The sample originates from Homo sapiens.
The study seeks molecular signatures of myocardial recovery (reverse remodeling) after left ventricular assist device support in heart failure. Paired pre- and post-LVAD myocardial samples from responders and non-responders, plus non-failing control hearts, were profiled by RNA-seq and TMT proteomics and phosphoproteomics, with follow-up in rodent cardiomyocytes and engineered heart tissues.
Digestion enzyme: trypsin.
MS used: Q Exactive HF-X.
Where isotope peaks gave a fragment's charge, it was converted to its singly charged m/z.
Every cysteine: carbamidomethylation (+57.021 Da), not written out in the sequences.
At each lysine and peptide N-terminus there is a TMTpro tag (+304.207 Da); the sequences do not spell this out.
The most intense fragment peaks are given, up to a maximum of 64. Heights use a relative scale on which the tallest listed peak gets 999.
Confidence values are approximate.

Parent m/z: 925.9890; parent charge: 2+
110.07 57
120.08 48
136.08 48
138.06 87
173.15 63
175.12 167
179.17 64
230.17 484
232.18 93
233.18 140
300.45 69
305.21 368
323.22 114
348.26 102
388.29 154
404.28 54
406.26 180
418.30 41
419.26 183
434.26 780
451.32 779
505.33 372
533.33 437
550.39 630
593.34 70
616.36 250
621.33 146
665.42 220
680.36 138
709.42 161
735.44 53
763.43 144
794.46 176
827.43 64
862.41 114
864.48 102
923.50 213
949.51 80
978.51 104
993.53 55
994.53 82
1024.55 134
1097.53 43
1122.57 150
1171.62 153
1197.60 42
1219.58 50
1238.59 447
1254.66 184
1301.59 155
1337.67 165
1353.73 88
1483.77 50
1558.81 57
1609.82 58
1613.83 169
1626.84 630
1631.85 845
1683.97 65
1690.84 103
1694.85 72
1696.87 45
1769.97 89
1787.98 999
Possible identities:
- EVM(+15.99)FTEEDVK (almost certain)
Molecular formula: C69[13C]14H133N13[15N]4O27S; Intensity explained: 47%; Cleavages seen: 9 of 9; Measured neutral mass: 1849.963 Da
Matched peaks: 451.32 (y1) | 550.39 (y2) | 665.42 (y3) | 794.46 (y4) | 923.50 (y5) | 1024.55 (y6) | 1171.62 (y7) | 434.26 (b1) | 533.33 (b2) | 680.36 (b3) | 827.43 (b4) | 1301.59 (b8) | 1254.66 (y8-CH4SO) | 1353.73 (y9-CH4SO) | 616.36 (b3-CH4SO) | 763.43 (b4-CH4SO) | 864.48 (b5-CH4SO) | 993.53 (b6-CH4SO) | 1122.57 (b7-CH4SO) | 406.26 (a1) | 505.33 (a2) | 120.08 (imm(F)) | 305.21 (cleaved tag)